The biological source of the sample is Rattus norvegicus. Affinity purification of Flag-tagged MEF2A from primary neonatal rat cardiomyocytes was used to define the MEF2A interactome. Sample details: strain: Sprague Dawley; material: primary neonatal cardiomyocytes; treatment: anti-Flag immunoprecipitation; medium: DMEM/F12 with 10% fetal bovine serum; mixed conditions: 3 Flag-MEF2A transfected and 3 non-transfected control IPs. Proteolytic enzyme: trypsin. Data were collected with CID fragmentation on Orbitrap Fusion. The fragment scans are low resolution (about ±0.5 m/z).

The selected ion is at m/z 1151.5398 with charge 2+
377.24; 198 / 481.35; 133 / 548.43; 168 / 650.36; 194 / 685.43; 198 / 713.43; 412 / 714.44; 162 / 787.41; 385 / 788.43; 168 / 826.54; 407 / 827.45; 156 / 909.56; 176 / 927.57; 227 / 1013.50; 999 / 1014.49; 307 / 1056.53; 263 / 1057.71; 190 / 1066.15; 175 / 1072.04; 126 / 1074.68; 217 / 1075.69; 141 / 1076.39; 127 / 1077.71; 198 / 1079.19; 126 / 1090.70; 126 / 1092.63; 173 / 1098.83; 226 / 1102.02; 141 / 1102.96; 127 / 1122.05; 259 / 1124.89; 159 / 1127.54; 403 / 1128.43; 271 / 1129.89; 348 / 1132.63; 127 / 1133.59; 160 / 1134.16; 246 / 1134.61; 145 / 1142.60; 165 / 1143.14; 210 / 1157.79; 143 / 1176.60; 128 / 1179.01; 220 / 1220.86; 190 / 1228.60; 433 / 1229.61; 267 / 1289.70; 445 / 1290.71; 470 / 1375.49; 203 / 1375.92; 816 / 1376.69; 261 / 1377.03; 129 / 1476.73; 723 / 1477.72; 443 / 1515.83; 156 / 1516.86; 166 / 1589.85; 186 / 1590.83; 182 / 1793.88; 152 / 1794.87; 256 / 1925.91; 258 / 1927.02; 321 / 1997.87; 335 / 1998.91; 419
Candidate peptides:
1. [+304.2054]-GFGFITFTNPEHASDAMR - very strong, 99%
Modifications: an iTRAQ 8-plex tag on the N-terminus | Molecular formula: C96[13C]7H152N27[15N]O30S | Calculated monoisotopic mass: 2301.1155 Da | Intensity explained: 57% | Bonds covered: 10 of 17 | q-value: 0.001 | Protein's organism: Rattus norvegicus | Measured neutral mass: 2301.065 Da | Residues the ladder does not order: G1-F2, G3-F4, P10-E11, A13-D15, A16-R18
Identified fragments:
y3	377.24
y6	650.36
y7	787.41
y9	1013.50
y10	1127.54
y11	1228.60
y13	1476.73
y14	1589.85
y16	1793.88
b4	713.43
b5	826.54
b6	927.57
b7	1074.68
b9	1289.70
b11	1515.83
b15	1925.91
b3-H2O	548.43
b6-H2O	909.56
b8-H2O	1157.79
a2	481.35
a4	685.43
prec-H2O(2+)	1142.60
b4 13C	714.44
y7 13C	788.43
b5 13C	827.45
y9 13C	1014.49
b7 13C	1075.69
y10 13C	1128.43
y11 13C	1229.61
y13 13C	1477.72
b11 13C	1516.86
y14 13C	1590.83
b15 13C	1927.02